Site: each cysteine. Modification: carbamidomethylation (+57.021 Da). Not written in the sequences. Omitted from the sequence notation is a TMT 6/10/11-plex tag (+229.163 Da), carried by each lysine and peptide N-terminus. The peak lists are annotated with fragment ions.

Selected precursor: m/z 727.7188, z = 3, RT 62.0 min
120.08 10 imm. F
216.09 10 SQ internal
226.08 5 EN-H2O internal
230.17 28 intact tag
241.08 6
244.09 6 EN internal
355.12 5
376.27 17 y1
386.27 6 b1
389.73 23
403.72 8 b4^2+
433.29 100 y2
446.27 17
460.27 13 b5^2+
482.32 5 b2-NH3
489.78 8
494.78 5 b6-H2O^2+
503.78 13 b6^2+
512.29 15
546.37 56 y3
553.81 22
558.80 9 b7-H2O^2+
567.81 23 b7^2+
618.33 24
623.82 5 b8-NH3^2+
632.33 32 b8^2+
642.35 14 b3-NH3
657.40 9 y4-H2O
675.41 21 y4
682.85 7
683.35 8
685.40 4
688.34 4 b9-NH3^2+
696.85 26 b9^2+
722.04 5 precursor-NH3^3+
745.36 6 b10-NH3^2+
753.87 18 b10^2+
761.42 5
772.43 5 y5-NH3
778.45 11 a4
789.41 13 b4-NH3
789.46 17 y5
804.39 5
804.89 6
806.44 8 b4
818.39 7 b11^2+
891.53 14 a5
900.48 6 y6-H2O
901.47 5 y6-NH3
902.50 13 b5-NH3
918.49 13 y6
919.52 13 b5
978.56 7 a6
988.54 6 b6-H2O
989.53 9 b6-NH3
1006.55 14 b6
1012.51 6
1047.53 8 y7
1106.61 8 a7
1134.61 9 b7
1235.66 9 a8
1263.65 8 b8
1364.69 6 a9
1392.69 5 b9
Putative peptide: RICFLSQEENELGK
Chance of being right: 99%
Modifications: only the fixed ones
Formula: C89[13C]8H159N23[15N]2O29S
Calculated monoisotopic mass: 2180.1665 Da
Share of listed intensity explained: 81%
Taxon: Mus musculus

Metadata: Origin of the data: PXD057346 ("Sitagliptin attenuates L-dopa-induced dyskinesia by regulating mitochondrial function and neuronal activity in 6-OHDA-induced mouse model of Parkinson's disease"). Sample source (organism): Mus musculus. Sample conditions: run type: fraction series; material: striatum; mixed conditions: vehicle + L-dopa and sitagliptin + L-dopa; fraction: fraction 05. enzyme=trypsin. The fragmentation method was HCD, and the measurements were made on Orbitrap Exploris 240.